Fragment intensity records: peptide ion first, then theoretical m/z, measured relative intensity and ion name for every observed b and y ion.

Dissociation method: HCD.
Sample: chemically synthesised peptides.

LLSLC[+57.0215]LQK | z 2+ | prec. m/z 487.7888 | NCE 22
147.113 39 y1
227.175 504 b2
275.171 18 y2
314.207 50 b3
331.189 1 y5++
374.705 36 y6++
388.255 16 y3
427.292 4 b4
431.247 46 y7++
548.286 67 y4
587.322 6 b5
661.370 64 y5
700.406 4 b6
748.402 999 y6
828.465 10 b7
861.486 83 y7

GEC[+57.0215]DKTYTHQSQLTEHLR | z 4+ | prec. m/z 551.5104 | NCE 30
175.119 500 y1
187.071 602 b2
213.135 254 y3++
288.203 373 y2
328.180 320 y5++
384.722 165 y6++
416.886 376 y10+++
425.262 677 y3
492.267 350 y8++
554.305 834 y4
556.296 318 y9++
619.646 429 y15+++
624.826 354 y10++
655.352 888 y5
672.990 999 y16+++
718.299 719 b12++
774.841 315 b13++

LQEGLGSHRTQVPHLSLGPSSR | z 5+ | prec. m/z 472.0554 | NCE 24
175.119 37 y1
223.622 999 y4++
242.150 494 b2
252.132 267 y5++
262.151 155 y2
308.674 75 y6++
349.183 687 y3
352.190 17 y7++
371.193 69 b3
403.211 13 b11+++
408.732 88 y8++
411.709 8 b8++
428.214 117 b4
436.234 417 b12+++
446.236 698 y4
460.253 77 y13+++
477.262 10 y9++
503.257 620 y5
512.286 29 y14+++
514.271 407 b14+++
525.788 286 y10++
540.283 22 b10++
541.298 16 b5
551.966 154 b15+++
557.973 73 y15+++
580.976 431 b16+++
586.983 65 y16+++
598.320 33 b6
604.313 17 b11++
605.991 254 y17+++
616.341 206 y6
618.671 51 b17+++
637.678 641 b18+++
643.685 35 y18+++
653.847 32 b12++
662.692 86 y19+++
702.373 23 b13++
703.373 189 y7
705.707 13 y20+++
770.903 96 b14++
827.445 12 b15++
836.456 26 y15++

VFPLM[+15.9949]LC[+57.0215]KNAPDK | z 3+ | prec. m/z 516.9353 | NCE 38
147.113 380 y1
180.100 145 y3++
247.144 292 b2
262.140 259 y2
359.193 999 y3
416.703 53 y7++
430.230 334 y4
473.245 101 y8++
544.273 314 y5
546.762 270 y9++
603.305 244 y10++
604.316 74 b5
644.333 22 b11++
651.831 291 y11++
672.367 215 y6
725.365 29 y12++
832.398 376 y7
945.482 410 y8
1092.518 162 y9
1205.602 38 y10

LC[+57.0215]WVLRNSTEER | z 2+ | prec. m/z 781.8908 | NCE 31
175.119 593 y1
274.122 412 b2
304.162 999 y2
433.204 42 y3
460.201 207 b3
534.252 56 y4
559.270 81 b4
621.284 64 y5
645.333 118 y10++
735.327 191 y6
828.455 52 b6
1130.578 98 b9
1259.620 625 b10
1388.663 322 b11

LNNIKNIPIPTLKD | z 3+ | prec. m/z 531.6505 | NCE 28
134.045 14 y1
228.134 83 b2
262.140 59 y2
287.166 315 y5++
342.177 46 b3
349.203 24 b6++
375.224 47 y3
392.234 157 y7++
405.745 51 b7++
448.776 8 y8++
454.272 299 b8++
455.261 59 b4
476.271 38 y4
510.814 39 b9++
569.845 14 y10++
573.324 999 y5
583.356 32 b5
626.387 7 y11++
683.409 49 y12++
686.408 48 y6
697.399 146 b6
740.430 37 y13++
783.461 212 y7
810.483 204 b7
896.545 4 y8
907.536 23 b8
1010.588 4 y9
1020.620 53 b9

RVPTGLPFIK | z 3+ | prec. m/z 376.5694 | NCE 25
147.113 54 y1
177.118 9 b3++
227.642 4 b4++
252.663 473 y4++
256.177 169 b2
260.197 145 y2
309.205 10 y5++
312.695 7 b6++
353.230 1 b3
361.221 5 b7++
407.265 105 y3
436.766 5 y8++
454.277 26 b4
486.300 12 y9++
504.318 936 y4
511.299 999 b5
617.402 23 y5
624.383 145 b6
674.424 106 y6
775.471 12 y7
868.504 5 b8

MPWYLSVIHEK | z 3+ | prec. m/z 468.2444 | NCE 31
147.113 76 y1
207.111 75 y3++
229.101 70 b2
263.653 186 y4++
276.155 207 y2
313.187 70 y5++
356.703 83 y6++
413.214 985 y3
415.180 251 b3
494.777 82 y8++
526.298 875 y4
578.243 320 b4
587.816 127 y9++
625.367 363 y5
636.343 377 y10++
691.327 105 b5
712.399 999 y6
778.359 55 b6
825.483 582 y7
988.546 736 y8
1174.625 151 y9